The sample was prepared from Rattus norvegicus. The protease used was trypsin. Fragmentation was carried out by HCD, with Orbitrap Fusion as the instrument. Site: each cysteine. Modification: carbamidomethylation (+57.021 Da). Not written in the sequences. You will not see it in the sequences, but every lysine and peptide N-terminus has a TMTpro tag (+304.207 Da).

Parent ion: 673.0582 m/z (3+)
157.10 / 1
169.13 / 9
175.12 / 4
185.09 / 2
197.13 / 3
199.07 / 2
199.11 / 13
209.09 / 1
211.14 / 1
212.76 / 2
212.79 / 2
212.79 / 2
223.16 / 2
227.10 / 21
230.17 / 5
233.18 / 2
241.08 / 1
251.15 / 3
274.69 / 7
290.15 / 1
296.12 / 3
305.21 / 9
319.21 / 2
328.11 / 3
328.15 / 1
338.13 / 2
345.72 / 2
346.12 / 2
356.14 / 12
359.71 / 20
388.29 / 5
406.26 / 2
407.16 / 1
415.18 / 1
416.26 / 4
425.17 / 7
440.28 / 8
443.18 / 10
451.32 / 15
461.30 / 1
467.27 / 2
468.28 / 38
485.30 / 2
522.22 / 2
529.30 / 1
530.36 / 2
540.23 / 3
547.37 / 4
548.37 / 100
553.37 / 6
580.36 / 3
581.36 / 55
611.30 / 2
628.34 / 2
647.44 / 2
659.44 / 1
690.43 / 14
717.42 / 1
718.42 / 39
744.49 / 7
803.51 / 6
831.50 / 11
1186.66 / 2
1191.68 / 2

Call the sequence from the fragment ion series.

Precursor: m/z 673.0582; charge: 3+; neutral mass: 2016.153 Da.

y series, C-terminal residue first, counted from water plus a proton (19.018):
y1 451.32: +432.30 = K(+304.21)
y2 548.37: +97.05 = P
y3 647.44: +99.07 = V
y4 744.49: +97.05 = P
From the last y ion up to MH+: 1272.67 = residues left unassigned

b series | from N-terminus | start H+ (1.007):
b1 468.28: +467.27 = Y with the terminal +304.21
b2 581.36: +113.08 = L/I
b3 718.42: +137.06 = H
b4 831.50: +113.08 = L/I

The complement of y 744.49 lies 442.18 from b 831.50: residues left unassigned

Putting the steps together: YLHL<gap 442.18>PVPK. This is not a full sequence. I and L are not distinguished.

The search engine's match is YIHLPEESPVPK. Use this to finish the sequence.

The gap of 442.18 is PEES, calculated 442.170.
Whole peptide: calculated 2016.154 Da, measured 2016.153.

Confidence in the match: 99%
Fragment ions:
internal SP-CO: 157.10
internal PV-CO: 169.13
internal SP: 185.09
internal PV: 197.13
internal PE-CO: 199.11
internal PE-H2O: 209.09
internal LP: 211.14
internal IH-CO: 223.16
internal PE: 227.10
internal IH: 251.15
y2^2: 274.69
cleaved tag: 305.21
internal EES-H2O: 328.11
internal PEE-H2O: 338.13
internal EES: 346.12
internal PEE: 356.14
b3^2: 359.71
b4^2: 416.26
a1: 440.28
internal PEES: 443.18
y1: 451.32
b1: 468.28
b6^2: 529.30
y2-H2O: 530.36
internal PEESP: 540.23
y2: 548.37
a2: 553.37
b2: 581.36
b8-H2O^2: 628.34
y3: 647.44
a3: 690.43
b3: 718.42
y4: 744.49
a4: 803.51
b4: 831.50